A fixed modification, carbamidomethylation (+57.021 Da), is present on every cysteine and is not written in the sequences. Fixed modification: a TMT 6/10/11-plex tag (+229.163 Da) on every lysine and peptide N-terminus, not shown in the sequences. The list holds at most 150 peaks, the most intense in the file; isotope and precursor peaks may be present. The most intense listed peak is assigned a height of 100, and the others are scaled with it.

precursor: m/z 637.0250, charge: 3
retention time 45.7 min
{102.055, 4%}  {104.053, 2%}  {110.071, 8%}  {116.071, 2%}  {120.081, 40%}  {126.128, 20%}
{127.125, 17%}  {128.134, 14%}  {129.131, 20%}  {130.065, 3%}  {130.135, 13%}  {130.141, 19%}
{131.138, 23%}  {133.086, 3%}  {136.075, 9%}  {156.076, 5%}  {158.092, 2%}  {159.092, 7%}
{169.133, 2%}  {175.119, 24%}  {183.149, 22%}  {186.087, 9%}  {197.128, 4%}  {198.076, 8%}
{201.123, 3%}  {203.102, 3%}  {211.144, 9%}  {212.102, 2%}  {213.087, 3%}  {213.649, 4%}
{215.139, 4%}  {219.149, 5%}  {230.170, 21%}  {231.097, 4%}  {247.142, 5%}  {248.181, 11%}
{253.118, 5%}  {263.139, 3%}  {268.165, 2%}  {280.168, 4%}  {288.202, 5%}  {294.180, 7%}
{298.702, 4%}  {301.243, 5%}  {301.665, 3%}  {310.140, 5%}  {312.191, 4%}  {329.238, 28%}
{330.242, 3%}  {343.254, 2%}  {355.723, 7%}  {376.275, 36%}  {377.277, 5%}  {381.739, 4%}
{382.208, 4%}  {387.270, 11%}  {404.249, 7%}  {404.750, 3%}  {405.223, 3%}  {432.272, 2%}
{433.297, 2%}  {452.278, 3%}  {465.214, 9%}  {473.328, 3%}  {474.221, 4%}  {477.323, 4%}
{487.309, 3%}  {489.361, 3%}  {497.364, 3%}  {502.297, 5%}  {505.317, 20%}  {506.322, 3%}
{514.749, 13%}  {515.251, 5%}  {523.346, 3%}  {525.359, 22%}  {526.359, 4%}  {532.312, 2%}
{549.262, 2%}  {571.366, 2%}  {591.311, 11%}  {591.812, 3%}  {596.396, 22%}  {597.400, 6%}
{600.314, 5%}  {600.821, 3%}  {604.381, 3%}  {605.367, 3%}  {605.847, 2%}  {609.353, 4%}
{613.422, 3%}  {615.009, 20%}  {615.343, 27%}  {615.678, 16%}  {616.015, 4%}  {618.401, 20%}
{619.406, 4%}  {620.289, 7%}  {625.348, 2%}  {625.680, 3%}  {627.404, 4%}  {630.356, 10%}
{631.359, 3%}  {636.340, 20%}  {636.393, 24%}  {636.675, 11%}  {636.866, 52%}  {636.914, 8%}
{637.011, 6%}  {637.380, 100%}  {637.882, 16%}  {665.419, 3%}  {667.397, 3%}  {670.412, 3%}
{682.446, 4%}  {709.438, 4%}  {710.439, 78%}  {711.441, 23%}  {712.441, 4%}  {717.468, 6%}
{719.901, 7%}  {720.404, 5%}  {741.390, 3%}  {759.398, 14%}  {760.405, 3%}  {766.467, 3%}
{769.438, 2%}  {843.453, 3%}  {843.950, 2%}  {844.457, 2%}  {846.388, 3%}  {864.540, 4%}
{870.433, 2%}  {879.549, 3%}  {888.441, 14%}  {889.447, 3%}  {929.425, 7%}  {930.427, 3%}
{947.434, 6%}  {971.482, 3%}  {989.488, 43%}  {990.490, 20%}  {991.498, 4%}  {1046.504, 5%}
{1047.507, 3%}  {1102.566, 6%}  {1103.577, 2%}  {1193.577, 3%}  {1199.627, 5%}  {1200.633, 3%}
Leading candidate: VPVANPLTEEQDVLR
Match confidence: 99%
Lower-ranked matches: -
PTMs: only the fixed ones
Chemical formula: C81[13C]4H142N21[15N]O27
Calculated monoisotopic mass: 1908.0519 Da
Error: +0.6 ppm
Cleavages seen: 13 of 14
Taxon: Oceanidesulfovibrio marinus
Measured neutral mass: 1908.053 Da
Peak identities:
  175.119 y1
  288.202 y2
  387.270 y3
  502.297 y4
  630.356 y5
  759.398 y6
  888.441 y7
  989.488 y8
  1102.566 y9
  1199.627 y10
  600.314 y10++
  329.238 b1
  525.359 b3
  596.396 b4
  710.439 b5
  158.092 y1-NH3
  741.390 y6-H2O
  870.433 y7-H2O
  971.482 y8-H2O
  591.311 y10-H2O++
  301.243 a1
  497.364 a3
  682.446 a5
  268.165 internal PVA
  294.180 internal PLT-H2O
  312.191 internal PLT
  382.208 internal PVAN
  102.055 imm E
  230.170 intact tag
  126.128 tag reporter
  127.125 tag reporter
  128.134 tag reporter
  129.131 tag reporter
  130.135 tag reporter
  130.141 tag reporter
  131.138 tag reporter
  330.242 b1 iso1
  526.359 b3 iso1
  591.812 y10-H2O++ iso1
  597.400 b4 iso1
  600.821 y10++ iso1
  631.359 y5 iso1
  711.441 b5 iso1
  712.441 b5 iso2
  760.405 y6 iso1
  889.447 y7 iso1
  990.490 y8 iso1
  991.498 y8 iso2
  1103.577 y9 iso1
  1200.633 y10 iso1

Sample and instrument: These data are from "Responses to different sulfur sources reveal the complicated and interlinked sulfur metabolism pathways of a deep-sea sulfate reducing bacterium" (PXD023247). Sampled organism(s): Oceanidesulfovibrio marinus. The enzyme used for digestion was trypsin. The peptide ions were fragmented by HCD; the mass spectrometer was Q Exactive Plus.